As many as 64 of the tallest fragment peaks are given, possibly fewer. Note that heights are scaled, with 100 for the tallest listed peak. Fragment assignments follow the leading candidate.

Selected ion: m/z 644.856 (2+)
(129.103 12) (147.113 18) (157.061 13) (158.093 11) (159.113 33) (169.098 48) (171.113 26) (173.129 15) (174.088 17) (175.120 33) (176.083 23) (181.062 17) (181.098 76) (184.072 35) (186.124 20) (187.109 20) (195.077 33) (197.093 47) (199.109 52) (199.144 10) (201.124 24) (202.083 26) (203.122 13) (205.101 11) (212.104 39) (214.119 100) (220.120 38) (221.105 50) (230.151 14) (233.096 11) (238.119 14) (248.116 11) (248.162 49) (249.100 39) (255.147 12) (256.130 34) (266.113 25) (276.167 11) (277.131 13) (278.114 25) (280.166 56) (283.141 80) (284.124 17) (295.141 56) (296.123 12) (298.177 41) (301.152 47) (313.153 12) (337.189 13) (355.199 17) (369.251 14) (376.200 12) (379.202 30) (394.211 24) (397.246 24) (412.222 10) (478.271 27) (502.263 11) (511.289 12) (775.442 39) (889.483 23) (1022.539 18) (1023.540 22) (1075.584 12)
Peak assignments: 129.103 = y1-H2O; 147.113 = y1; 186.124 = a2; 197.093 = b2-NH3; 214.119 = b2; 230.151 = y2-H2O; 248.162 = y2; 280.166 = PTV-H2O internal; 283.141 = b3-H2O; 284.124 = b3-NH3; 295.141 = NPT-H2O internal; 298.177 = PTV internal; 301.152 = b3; 313.153 = NPT internal; 379.202 = y3; 397.246 = PTVV internal; 412.222 = VNPT internal; 478.271 = y4; 775.442 = y7; 889.483 = y8; 1023.540 = b10-H2O; 1075.584 = y10
Leading candidate: VNSVNPTVVMTK, 99%
Formula: C55H97N15O18S | Theoretical neutral mass: 1287.6857 Da | Explained intensity: 43% | Backbone bonds with an ion: 8 of 11 | Protein match: L-xylulose reductase (MGAL_10B059498, A0A8B6C2A3) | Measured neutral mass: 1287.697 Da | Order not fixed by the main ion series: V1-N2, P6-V8

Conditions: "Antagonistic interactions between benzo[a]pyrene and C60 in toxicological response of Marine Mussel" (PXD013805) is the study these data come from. In terms of species, the sample is from Mytilus galloprovincialis. Digestive gland homogenised in RIPA buffer; 100 µg protein digested by FASP with trypsin, STAGE-tip cleanup; nano RSLC separation, positive ESI on Orbitrap Velos Pro, data-dependent top-10 CID, label-free. Sample conditions: material: digestive gland. Digestion: trypsin. The mass spectrometer used for acquisition was LTQ Orbitrap Velos.